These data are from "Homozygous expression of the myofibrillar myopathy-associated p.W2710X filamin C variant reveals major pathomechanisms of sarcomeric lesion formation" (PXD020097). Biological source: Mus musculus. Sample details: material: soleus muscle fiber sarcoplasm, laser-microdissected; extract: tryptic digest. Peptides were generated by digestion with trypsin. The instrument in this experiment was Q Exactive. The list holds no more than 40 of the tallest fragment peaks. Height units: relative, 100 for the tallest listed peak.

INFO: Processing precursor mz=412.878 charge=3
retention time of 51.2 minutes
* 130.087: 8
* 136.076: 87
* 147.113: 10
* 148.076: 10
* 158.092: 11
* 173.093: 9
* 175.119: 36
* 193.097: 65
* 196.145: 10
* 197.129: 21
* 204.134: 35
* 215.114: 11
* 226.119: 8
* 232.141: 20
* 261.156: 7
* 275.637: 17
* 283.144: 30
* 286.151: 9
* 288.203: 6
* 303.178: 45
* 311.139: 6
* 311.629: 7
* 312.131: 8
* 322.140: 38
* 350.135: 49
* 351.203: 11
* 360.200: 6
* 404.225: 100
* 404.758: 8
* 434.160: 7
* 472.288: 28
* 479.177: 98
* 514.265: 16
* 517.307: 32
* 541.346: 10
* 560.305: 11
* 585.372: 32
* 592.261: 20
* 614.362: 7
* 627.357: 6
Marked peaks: y1 175.119, y2 232.141, y3 303.178, y4 404.225, y5 517.307, b2 350.135, b3 479.177, b4 592.261, y1-NH3 158.092, y2-NH3 215.114, y3-NH3 286.151, y6-H2O 627.357, a1 193.097, a2 322.140, internal TA 173.093, Imm-Y 136.076
First choice: (+57.02)-YEELQITAGR
Posterior probability: 75%
Could also be: something unlisted (25%)
Precursor neutral mass: 1235.612 Da